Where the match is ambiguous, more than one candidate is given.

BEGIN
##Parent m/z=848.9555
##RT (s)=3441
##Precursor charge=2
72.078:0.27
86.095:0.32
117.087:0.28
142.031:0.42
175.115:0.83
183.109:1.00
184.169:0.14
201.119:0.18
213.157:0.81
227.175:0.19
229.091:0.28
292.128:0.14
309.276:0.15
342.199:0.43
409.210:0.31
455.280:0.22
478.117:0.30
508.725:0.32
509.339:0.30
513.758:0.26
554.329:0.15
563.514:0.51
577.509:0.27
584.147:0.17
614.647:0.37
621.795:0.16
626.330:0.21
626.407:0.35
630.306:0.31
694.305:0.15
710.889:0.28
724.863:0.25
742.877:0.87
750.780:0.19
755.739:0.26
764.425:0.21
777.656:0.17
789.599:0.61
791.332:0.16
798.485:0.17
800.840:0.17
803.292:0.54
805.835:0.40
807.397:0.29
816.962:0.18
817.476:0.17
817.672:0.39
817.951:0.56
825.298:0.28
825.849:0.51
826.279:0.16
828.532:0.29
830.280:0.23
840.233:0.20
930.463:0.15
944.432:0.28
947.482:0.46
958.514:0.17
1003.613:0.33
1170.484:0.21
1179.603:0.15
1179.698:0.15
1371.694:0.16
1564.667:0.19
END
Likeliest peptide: LVLEVAQHLGESM[Oxidation]VR (probable, 90%)
PTMs: oxidation on M13; Chemical formula: C73H125N21O23S; Error: -0.8 ppm; Source protein: ATP synthase subunit beta (L484_025862, W9R2H6); Protein positions: 119-133; Precursor neutral mass: 1695.896 Da
Ions assigned:
immonium V 72.078
immonium L/I 86.095
y1 175.115
b2 213.157
VLE internal 342.199
b4 455.280
y6 694.305
y13++ 742.877
y7 807.397
b9 1003.613
y12 1371.694

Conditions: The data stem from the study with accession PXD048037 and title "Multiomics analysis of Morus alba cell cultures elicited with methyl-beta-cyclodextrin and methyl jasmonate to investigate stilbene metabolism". The biological source of the sample is Morus alba. Sample details: material: suspension culture cells; extract: total protein, phenol extraction, tryptic digest; time: 72 h. Digested with trypsin. Which instrument and fragmentation? 6550 iFunnel Q-TOF LC/MS and CID.